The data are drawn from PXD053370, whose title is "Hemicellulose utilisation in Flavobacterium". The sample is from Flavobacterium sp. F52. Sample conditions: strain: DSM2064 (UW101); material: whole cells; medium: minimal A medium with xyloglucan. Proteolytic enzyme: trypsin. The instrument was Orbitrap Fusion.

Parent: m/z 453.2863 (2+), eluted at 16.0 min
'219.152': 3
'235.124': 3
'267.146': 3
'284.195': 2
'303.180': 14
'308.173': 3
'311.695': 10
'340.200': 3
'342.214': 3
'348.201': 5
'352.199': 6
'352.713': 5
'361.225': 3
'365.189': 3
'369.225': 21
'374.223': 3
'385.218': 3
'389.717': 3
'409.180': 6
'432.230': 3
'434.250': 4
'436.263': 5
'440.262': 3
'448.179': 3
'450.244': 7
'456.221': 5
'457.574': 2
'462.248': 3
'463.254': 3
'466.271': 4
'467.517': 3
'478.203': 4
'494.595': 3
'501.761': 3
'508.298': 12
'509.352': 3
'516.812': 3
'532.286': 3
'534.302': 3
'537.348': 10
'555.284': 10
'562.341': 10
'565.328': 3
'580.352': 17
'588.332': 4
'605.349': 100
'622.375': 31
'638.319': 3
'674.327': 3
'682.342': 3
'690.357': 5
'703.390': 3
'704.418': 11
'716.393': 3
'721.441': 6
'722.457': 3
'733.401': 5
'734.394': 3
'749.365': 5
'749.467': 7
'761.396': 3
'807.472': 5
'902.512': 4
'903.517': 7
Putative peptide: ALVPRPPR (90%)
Chemical formula: C41H72N14O9
Mass error: -2.9 ppm
Cleavages seen: 3 of 7
Precursor neutral mass: 904.558 Da
Residues the ladder does not order: A1-L2, P4-R5, P6-R8
Fragment matches: y3+ +PPR = 369.225, y5+ +PR = 622.375, y5++ = 311.695, y6+ +V = 721.441, y6++ = 361.225, b3+ +ALV = 284.195, b5+ +PR = 537.348, y3-NH3+ = 352.199, y4-NH3+ = 508.298, y5-NH3+ = 605.349, y5-NH3++ = 303.180, y6-NH3+ = 704.418, y6-NH3++ = 352.713, a5+ = 509.352
Likely also present: SKPHLNIGTIGHVDHGK/4 at m/z 453.25, with b4+ = 450.244, y4+ = 456.221, y5+ = 555.284, y7+ = 749.365